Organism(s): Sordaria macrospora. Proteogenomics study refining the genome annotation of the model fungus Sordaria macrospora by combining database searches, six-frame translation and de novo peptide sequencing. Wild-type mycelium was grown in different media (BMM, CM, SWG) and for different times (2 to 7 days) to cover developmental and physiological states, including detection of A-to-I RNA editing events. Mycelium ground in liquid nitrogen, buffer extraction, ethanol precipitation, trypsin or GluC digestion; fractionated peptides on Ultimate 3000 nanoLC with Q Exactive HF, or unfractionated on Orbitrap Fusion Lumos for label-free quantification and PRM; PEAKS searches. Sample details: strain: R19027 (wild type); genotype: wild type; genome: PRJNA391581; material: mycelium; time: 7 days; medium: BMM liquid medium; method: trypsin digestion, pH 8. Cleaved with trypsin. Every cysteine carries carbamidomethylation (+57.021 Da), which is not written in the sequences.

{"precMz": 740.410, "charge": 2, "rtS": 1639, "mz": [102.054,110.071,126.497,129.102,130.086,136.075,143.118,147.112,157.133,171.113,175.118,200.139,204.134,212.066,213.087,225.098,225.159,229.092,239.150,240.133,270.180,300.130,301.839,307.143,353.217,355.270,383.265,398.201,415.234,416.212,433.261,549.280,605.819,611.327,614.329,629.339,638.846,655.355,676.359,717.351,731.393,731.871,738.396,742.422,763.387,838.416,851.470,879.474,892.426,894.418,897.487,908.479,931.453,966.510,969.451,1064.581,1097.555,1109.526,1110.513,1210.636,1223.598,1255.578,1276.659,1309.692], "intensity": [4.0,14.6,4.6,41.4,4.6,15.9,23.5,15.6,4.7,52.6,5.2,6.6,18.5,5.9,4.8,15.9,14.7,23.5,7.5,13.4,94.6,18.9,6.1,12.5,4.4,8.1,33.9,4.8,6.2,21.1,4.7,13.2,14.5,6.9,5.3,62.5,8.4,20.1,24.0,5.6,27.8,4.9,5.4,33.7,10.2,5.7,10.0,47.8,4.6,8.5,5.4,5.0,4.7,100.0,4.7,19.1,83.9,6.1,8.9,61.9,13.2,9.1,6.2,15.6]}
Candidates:
1. AVVLMSHLGRPDGK	99%
Modified residues: none; Share of listed intensity explained: 74%; Bonds covered: 10 of 13; From protein: Phosphoglycerate kinase (SMACR_03048, A0A8S8ZW14); Protein's organism: Sordaria macrospora; Precursor neutral mass: 1478.805 Da
Interpreted peaks:
- y9, 966.51
- b3, 270.18
- y10, 1097.56
- y6, 629.34
- y11, 1210.64
- b2, 171.11
- y8, 879.47
- y1-H2O, 129.10
- b4, 383.27
- y7, 742.42
- parent-H2O²⁺, 731.39
- a2, 143.12
- y4, 416.21
- y12²⁺, 655.36
- y2, 204.13
- internal-SH, 225.10
- y1, 147.11
- y12, 1309.69
- H immonium, 110.07
- y11²⁺, 605.82
- y10²⁺, 549.28
- b8, 851.47
- b12²⁺, 638.85
- a4, 355.27
- y6-H2O, 611.33
- b7, 738.40
- y4-H2O, 398.20
- internal-PD, 213.09
- y1-NH3, 130.09